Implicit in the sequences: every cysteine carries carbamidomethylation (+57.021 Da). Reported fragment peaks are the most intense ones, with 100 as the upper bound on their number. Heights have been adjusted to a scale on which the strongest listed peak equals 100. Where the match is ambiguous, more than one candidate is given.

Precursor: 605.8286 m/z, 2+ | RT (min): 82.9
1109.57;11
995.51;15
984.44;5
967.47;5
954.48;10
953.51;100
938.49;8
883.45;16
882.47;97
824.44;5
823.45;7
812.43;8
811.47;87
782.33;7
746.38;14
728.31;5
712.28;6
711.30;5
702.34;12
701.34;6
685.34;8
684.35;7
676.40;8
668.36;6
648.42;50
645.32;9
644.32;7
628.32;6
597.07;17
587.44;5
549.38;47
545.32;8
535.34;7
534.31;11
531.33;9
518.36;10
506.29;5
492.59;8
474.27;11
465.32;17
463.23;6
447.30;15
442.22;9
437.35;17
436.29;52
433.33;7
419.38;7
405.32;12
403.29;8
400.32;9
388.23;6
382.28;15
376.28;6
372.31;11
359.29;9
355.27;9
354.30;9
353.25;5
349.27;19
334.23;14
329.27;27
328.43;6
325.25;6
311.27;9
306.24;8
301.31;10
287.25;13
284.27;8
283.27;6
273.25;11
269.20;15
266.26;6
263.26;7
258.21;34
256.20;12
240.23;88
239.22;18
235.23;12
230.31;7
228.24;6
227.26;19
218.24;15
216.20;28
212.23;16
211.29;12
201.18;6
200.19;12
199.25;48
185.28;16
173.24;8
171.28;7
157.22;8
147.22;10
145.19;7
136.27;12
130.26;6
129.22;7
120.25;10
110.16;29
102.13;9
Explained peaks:
147.22 → y1 +K
218.24 → y2 +A
349.27 → y3 +M
436.29 → y4 +S
549.38 → y5 +I
648.42 → y6 +V
811.47 → y7 +Y
882.47 → y8 +A
953.51 → y9 +A
145.19 → b2 +GS
258.21 → b3 +I
329.27 → b4 +A
400.32 → b5 +A
129.22 → y1-H2O
531.33 → y5-H2O
240.23 → b3-H2O
311.27 → b4-H2O
382.28 → b5-H2O
545.32 → b6-H2O
644.32 → b7-H2O
230.31 → a3
301.31 → a4
372.31 → a5
597.07 → precursor-H2O^2+
136.27 → immonium Y
437.35 → y4 isotope
812.43 → y7 isotope
883.45 → y8 isotope
954.48 → y9 isotope
Assignment: GSIAAYVISMAK
Certainty: confident
Modifications: none
Theoretical neutral mass: 1209.6427 Da
Order not shown by the fragments: G1-S2

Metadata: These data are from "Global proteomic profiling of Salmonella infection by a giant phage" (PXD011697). The sample under study is from Salmonella phage SPN3US. Experimental condition: material: cells; medium: M9CA medium with glucose. The enzyme used for digestion was trypsin. The instrument used was Orbitrap Fusion Lumos. Low-resolution MS/MS; allow 0.5 m/z on fragment masses.